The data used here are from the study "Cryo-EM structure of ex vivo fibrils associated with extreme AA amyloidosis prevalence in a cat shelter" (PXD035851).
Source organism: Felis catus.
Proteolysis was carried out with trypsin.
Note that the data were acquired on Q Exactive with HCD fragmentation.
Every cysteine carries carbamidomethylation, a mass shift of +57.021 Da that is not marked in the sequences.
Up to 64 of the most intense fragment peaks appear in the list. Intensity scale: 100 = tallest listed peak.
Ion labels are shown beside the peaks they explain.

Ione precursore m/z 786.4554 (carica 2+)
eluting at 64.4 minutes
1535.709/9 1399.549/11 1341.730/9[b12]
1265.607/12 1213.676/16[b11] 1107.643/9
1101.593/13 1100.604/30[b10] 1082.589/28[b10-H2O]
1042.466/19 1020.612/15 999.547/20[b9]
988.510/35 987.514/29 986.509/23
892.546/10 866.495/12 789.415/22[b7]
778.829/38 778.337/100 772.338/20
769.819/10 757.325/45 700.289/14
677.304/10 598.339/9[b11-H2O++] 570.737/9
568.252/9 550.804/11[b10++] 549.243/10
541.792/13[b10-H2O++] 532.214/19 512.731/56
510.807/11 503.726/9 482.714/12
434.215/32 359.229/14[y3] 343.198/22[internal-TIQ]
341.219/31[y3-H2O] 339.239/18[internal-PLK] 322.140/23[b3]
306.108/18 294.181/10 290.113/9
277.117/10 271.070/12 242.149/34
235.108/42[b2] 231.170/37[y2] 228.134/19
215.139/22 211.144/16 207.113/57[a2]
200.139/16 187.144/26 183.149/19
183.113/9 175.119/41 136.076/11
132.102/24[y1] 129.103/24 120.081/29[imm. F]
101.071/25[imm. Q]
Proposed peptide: SFSPLKEPITIQVL
Posterior probability: 99%
Elemental formula: C74H122N16O21
Theoretical neutral mass: 1570.8970 Da
Intensity explained: 35%
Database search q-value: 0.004
Source protein: Peptidase M12B domain-containing protein (ADAMTS1, A0ABI7Y8T2)
Observed mass: 1570.896 Da
Termini: one end was not made by the enzyme
Order taken from the database: S1-F2, P4-E7, P8-I9